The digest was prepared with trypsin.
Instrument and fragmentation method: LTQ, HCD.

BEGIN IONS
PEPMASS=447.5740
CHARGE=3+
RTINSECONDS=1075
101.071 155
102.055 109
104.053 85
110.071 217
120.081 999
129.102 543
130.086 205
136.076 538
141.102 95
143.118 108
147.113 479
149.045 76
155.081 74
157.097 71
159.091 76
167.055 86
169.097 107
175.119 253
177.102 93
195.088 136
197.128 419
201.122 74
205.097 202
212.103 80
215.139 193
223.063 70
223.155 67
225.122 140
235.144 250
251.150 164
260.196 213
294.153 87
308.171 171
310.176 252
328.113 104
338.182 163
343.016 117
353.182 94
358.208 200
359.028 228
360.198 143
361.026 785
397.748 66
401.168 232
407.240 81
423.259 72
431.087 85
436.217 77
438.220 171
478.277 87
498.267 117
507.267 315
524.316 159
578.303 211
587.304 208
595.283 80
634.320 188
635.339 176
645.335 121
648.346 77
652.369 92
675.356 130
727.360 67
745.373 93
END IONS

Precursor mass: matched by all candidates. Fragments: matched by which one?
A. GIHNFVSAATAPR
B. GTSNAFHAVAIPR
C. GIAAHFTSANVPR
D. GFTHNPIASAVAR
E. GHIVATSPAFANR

E
Matched b and y ions: 2 for A, 1 for B, 1 for C, 2 for D and 10 for E.

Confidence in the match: 99%
Peaks accounted for: Imm-F 120.081, y4 507.267, y1 175.119, Imm-H 110.071, y5 578.303, b3 308.171, y6++ 338.182, y3 360.198, b2 195.088, y6 675.356, b5 478.277, b4 407.240, b7-H2O 648.346